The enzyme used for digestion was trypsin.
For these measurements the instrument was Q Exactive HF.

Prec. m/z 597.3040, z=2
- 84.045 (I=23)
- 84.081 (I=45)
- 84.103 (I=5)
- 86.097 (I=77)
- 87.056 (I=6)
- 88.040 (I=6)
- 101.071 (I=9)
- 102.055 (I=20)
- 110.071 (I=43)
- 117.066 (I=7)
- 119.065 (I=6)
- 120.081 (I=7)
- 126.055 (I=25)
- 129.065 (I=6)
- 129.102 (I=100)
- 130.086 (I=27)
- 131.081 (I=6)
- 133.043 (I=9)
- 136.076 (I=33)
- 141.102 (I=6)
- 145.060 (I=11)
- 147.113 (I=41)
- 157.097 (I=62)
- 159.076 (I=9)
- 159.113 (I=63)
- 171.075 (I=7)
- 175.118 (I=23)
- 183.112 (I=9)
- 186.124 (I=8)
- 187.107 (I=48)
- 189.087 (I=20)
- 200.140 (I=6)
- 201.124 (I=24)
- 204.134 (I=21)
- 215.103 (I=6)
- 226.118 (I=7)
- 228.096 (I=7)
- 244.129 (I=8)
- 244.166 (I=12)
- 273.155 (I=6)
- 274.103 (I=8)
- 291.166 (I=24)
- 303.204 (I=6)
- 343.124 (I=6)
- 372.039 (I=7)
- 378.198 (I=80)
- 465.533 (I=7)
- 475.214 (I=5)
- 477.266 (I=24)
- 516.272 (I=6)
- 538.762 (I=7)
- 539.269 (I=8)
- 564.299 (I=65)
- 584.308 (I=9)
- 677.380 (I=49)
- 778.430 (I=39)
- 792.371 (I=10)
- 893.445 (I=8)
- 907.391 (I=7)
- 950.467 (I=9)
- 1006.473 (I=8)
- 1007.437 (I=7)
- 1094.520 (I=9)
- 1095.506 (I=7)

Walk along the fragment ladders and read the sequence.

Converting the precursor at m/z 597.3040 (2+) to neutral mass gives 1192.593 Da.

Starting from water plus a proton (19.018), the y series reads from the C-terminus:
y1 147.113: +128.095 = K
y2 204.134: +57.021 = G
y3 291.166: +87.032 = S
y4 378.198: +87.032 = S
y5 477.266: +99.068 = V
y6 564.299: +87.033 = S
y7 677.380: +113.081 = L/I
y8 778.430: +101.050 = T
y10 950.467: +172.037 = a gap (could be D + G, in either order)
y12 1094.520: +144.053 = a gap (could be G + S, in either order)
Going from the last y ion to the whole peptide (MH+): 99.08 = V

Reading from the N-terminal end, the b series starts at a proton (1.007):
b 157.097: +156.090 = a gap (could be R, or G + V, in either order)
b 244.129: +87.032 = S

The complement of y 1094.520 lies 57.01 from b 157.097: G

The steps fix VGS(172.037 Da)TLSVSSGK, where a mass stands for residues that they leave open. L = Leu or Ile.

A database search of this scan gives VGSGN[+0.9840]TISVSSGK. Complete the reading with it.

GN[+0.9840] weighs 172.048, for the gap of 172.037.
Its calculated mass is 1192.594 Da, and the precursor gives 1192.593.

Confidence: firm
Matched peaks:
84.081 → Imm-K-NH3
86.097 → Imm-L/I
117.066 → int GS-CO
129.102 → a2
130.086 → y1-NH3
145.060 → int GS
147.113 → y1
157.097 → b2
183.112 → int IS-H2O
186.124 → y2-H2O
187.107 → y2-NH3
201.124 → int IS
204.134 → y2
226.118 → b3-H2O
244.129 → b3
273.155 → y3-H2O
274.103 → int GN[+0.9840]T
291.166 → y3
378.198 → y4
477.266 → y5
538.762 → y12-H2O++
564.299 → y6
677.380 → y7
778.430 → y8
950.467 → y10
1094.520 → y12